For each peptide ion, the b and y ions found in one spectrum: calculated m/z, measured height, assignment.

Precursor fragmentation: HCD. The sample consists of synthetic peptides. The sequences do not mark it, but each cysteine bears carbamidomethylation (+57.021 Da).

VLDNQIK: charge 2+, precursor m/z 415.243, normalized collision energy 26
147.113 3 y1
213.160 15 b2
260.197 4 y2
365.708 4 y6 2+
388.255 2 y3
502.298 14 y4
617.325 100 y5
730.409 56 y6

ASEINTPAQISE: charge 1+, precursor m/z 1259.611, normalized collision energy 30
148.060 2 y1
235.092 8 y2
288.119 17 b3
401.203 13 b4
476.235 11 y4
515.246 7 b5
616.294 29 b6
644.325 100 y6
745.373 19 y7
784.384 7 b8
859.416 3 y8
912.442 12 b9
1025.526 7 b10

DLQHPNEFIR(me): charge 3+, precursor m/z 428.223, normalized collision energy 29
189.135 9 y1
229.118 7 b2
302.219 15 y2
395.216 18 y6 2+
449.287 16 y3
463.746 12 y7 2+
494.236 2 b4
527.775 4 y8 2+
578.330 9 y4
584.317 2 y9 2+
692.373 13 y5
789.425 100 y6
834.374 2 b7
926.484 2 y7

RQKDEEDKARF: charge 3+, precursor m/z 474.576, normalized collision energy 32
166.086 13 y1
264.648 43 b4 2+
285.167 30 b2
318.677 34 y5 2+
322.187 14 y2
329.169 24 b5 2+
393.224 100 y3
393.691 11 b6 2+
413.262 25 b3
447.719 23 y7 2+
451.204 32 b7 2+
515.252 11 b8 2+
521.319 88 y4
528.289 91 b4
636.346 98 y5
657.331 25 b5
765.389 36 y6
786.374 33 b6
894.432 19 y7
901.401 28 b7

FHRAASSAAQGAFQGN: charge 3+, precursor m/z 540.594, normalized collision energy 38
133.061 61 y1
190.082 28 y2
285.135 8 b2
292.159 2 b5 2+
318.141 5 y3
335.675 2 b6 2+
379.191 13 b7 2+
414.709 46 b8 2+
441.236 8 b3
450.228 44 b9 2+
465.209 2 y4
512.273 3 b4
514.257 39 b10 2+
542.768 100 b11 2+
578.286 24 b12 2+
583.310 7 b5
670.342 3 b6
757.374 6 b7
828.411 20 b8
899.448 29 b9
1027.507 5 b10
1084.528 5 b11
1155.565 9 b12
1302.634 2 b13

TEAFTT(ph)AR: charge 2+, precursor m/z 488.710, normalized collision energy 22
175.119 3 y1
231.098 78 b2
246.156 8 y2
302.135 28 b3
338.147 1 y5 2+
373.665 5 y6 2+
427.170 4 y3
438.187 2 y7 2+
449.203 6 b4
528.218 20 y4
550.251 1 b5
675.286 30 y5
746.323 100 y6
875.366 2 y7